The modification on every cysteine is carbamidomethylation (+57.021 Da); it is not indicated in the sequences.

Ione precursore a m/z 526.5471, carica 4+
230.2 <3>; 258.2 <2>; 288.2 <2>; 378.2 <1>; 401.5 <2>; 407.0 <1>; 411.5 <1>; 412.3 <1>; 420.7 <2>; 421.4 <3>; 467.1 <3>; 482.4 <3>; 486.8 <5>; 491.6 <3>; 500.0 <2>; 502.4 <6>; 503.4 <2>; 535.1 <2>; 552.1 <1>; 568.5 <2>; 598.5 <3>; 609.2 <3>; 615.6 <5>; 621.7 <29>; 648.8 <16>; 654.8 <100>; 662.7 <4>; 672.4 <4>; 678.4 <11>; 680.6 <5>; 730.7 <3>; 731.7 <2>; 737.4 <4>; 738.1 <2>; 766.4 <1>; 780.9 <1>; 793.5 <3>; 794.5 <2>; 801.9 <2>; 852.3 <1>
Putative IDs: unknown

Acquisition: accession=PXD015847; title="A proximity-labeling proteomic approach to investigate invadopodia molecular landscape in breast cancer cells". This one is from Homo sapiens. The digest was prepared with trypsin. Which instrument? LTQ Orbitrap Velos. The fragment scans are low resolution (about ±0.5 m/z).